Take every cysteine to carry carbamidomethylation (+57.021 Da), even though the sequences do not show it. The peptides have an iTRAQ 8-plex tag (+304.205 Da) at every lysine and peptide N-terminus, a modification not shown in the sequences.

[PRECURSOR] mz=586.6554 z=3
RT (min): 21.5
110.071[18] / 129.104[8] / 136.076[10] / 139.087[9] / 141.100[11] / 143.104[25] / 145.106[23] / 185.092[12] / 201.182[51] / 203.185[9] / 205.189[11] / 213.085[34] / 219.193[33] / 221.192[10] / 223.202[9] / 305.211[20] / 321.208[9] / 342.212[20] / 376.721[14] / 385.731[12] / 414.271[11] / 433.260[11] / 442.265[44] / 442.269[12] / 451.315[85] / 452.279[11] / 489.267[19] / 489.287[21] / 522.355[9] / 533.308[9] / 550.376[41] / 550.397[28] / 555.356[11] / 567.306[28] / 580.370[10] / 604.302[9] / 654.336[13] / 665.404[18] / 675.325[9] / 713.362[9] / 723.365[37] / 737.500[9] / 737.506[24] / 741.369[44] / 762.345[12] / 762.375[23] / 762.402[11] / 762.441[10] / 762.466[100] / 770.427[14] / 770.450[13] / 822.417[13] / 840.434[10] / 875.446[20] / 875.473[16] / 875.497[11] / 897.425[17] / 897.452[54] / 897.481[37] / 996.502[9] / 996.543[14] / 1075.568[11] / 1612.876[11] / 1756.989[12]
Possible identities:
1) HLQSILSADGGLSR	0.98
PTMs: only the fixed ones
Molecular formula: C68[13C]7H128N23[15N]O24
Mass error: -16.8 ppm
Precursor neutral mass: 1756.944 Da
Ions assigned: y5 = 489.287, y6 = 604.302, y7 = 675.325, y8 = 762.375, y9 = 875.446, y11 = 1075.568, b1 = 442.269, b2 = 555.356, b3^2+ = 342.212, b4 = 770.450, b4^2+ = 385.731, b3-H2O = 665.404, b4-H2O^2+ = 376.721, b5-H2O^2+ = 433.260, b7-H2O^2+ = 533.308, a1 = 414.271, immonium H = 110.071, whole tag = 305.211
Apparently also in the isolation window: FDSSVGVPDVK (3+, m/z 586.67): y1 = 451.315, b2 = 567.306, b3 = 654.336, b4 = 741.369, y4 = 762.466, b5 = 840.434, b6 = 897.452, b7 = 996.543

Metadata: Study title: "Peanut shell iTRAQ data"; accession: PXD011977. This one is from Arachis hypogaea. Sample conditions: run type: fraction series; material: shell; extract: high-pH reversed-phase peptide fraction; itraq channels: mixed treatment conditions. The digesting enzyme was trypsin. Mass spectrometer used: TripleTOF 5600.